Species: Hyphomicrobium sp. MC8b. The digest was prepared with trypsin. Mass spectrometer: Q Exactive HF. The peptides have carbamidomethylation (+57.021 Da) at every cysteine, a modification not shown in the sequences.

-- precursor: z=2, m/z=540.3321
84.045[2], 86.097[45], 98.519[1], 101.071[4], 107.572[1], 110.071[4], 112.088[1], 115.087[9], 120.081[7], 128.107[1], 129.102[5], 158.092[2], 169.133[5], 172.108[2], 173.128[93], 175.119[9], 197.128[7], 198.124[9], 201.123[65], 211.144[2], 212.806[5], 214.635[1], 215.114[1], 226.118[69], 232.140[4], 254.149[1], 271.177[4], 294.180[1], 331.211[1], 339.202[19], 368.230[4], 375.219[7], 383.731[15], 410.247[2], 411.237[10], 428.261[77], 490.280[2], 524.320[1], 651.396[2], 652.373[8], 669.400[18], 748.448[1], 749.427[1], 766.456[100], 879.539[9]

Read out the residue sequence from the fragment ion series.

The precursor sits at m/z 540.3321 with charge 2+, so the neutral mass is 1078.650 Da.

Start at 19.018 (water plus a proton) and follow the y series from the C-terminus:
y1 175.119: +156.101 = R
y2 232.140: +57.021 = G
y3 331.211: +99.071 = V
y4 428.261: +97.050 = P
y6 669.400: +241.139 = maybe L/I + Q; order not shown
y7 766.456: +97.056 = P
y8 879.539: +113.083 = L/I
Whole peptide (MH+) minus the last y ion: 200.12 = maybe L/I + S, or T + V; order not shown

Result: [gap 200.12]LP[gap 241.139]PVGR, incomplete where a mass is shown. Mass does not tell L from I, so L stands for either.

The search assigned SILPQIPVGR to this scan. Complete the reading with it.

200.12: SI, 200.116 by calculation
241.139: QI, 241.143 by calculation
Peptide mass: 1078.650 Da (calculated).

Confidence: almost certain
Ions assigned:
y1: 175.119
y2: 232.140
y3: 331.211
y4: 428.261
y5++: 271.177
y6: 669.400
y7: 766.456
y7++: 383.731
y8: 879.539
b2: 201.123
y1-NH3: 158.092
y2-NH3: 215.114
y4-H2O: 410.247
y4-NH3: 411.237
y5-NH3: 524.320
y6-NH3: 652.373
y7-NH3: 749.427
y7-NH3++: 375.219
a2: 173.128
internal PV-CO: 169.133
internal PV: 197.128
internal PQ-CO: 198.124
internal LP: 211.144
internal PQ: 226.118
internal PVG: 254.149
internal LPQ: 339.202
Q-NH3 immonium: 84.045
L/I immonium: 86.097
Q immonium: 101.071
R-NH3 immonium: 112.088